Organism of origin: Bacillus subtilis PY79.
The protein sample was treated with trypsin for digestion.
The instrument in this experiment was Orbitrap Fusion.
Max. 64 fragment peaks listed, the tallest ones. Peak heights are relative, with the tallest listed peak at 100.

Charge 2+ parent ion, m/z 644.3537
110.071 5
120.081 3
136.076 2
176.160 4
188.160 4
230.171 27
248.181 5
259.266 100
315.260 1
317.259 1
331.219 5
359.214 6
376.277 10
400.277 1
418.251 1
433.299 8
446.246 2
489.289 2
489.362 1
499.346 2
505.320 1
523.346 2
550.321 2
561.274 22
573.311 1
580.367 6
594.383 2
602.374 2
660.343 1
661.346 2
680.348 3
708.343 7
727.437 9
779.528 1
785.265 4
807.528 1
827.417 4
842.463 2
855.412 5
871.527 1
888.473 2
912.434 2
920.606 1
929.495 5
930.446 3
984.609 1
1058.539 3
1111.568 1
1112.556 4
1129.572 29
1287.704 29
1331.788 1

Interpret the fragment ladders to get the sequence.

In neutral form, the 2+ precursor at m/z 644.3537 has a mass of 1286.693 Da.

Series: y; read from: C-terminus; start: water plus a proton (19.018):
y1 376.277: +357.259 = K(+229.16)
y2 433.299: +57.022 = G
y3 580.367: +147.068 = F
y4 727.437: +147.070 = F
y5 842.463: +115.026 = D
y6 929.495: +87.032 = S
The gap from the last y ion to the whole peptide (MH+) is 358.21, which corresponds to E with the terminal +229.16

Beginning at a proton (1.007), read the b ions from the N-terminus:
b1 359.214: +358.207 = E with the terminal +229.16
b2 446.246: +87.032 = S
b3 561.274: +115.028 = D
b4 708.343: +147.069 = F
b5 855.412: +147.069 = F
b6 912.434: +57.022 = G
From the final b ion to the whole peptide (MH+ minus water): 357.26 = K(+229.16)

The spectrum matches [TMT6plex]-ESDFFGK[TMT6plex], whose calculated mass is 1286.691 Da.

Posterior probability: 99%
Assigned peaks: prec (1287.70); tag ion (230.17); b3 (561.27); y1 (376.28); y4 (727.44); y2 (433.30); b4 (708.34); b1 (359.21); y3 (580.37); a1 (331.22); y6 (929.50); b5 (855.41); a5 (827.42); F immonium (120.08); a4 (680.35); b2 (446.25); b6 (912.43); y5 (842.46); a2 (418.25)